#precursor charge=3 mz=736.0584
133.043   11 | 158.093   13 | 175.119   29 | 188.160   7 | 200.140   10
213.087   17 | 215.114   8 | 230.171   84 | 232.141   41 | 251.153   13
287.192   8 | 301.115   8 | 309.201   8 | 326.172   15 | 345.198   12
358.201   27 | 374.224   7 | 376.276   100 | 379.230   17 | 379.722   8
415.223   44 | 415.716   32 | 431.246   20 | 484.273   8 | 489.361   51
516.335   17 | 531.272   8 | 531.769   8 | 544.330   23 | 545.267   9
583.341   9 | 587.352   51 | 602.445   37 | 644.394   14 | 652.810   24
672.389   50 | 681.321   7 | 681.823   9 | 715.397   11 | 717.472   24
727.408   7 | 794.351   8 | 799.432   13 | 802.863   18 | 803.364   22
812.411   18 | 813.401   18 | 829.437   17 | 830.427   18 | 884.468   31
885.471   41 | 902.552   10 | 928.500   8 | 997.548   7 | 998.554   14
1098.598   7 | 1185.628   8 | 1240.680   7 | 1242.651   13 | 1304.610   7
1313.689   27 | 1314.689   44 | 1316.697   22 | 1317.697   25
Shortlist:
1. (+229.16)-DRVN(+0.98)DVC(+57.02)TNGQDLIK(+229.16), fairly high
2. (+229.16)-DRVNDVC(+57.02)TN(+0.98)GQDLIK(+229.16), very low
Mods: a TMT 6/10/11-plex tag on the N-terminus, deamidation on N4, carbamidomethylation on C7 and a TMT 6/10/11-plex tag on K15
Molecular formula: C86[13C]8H158N24[15N]2O32S
Monoisotopic mass: 2205.1465 Da
Cleavages seen: 11 of 14
Observed mass: 2205.153 Da
Order taken from the database: V3-N4, V6-C7, T8-N9
Explained peaks (top candidate): {"133.043": "immonium C(cam)", "230.171": "tag ion", "251.153": "b(2)++", "301.115": "int. GQD", "345.198": "b(1)", "358.201": "b(4)++", "376.276": "y(1)", "415.716": "b(5)++", "484.273": "b(2)-NH3", "489.361": "y(2)", "545.267": "b(7)++", "583.341": "b(3)-NH3", "602.445": "y(3)", "652.810": "b(9)++", "681.321": "b(10)++", "681.823": "b(10)++ M+1", "715.397": "b(4)", "717.472": "y(4)", "794.351": "b(12)-NH3++", "802.863": "b(12)++", "803.364": "b(12)++ M+1", "812.411": "b(5)-H2O", "813.401": "b(5)-NH3", "830.427": "b(5)", "902.552": "y(6)", "1304.610": "b(9)"}

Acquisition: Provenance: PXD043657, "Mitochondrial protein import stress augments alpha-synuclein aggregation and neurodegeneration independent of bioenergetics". Source organism: Mus musculus. Recorded for this sample: material: spinal cord, Triton X-100 insoluble fraction; extract: 0.5% Triton X-100 insoluble fraction. Digest: trypsin. Measured on Orbitrap Fusion Lumos.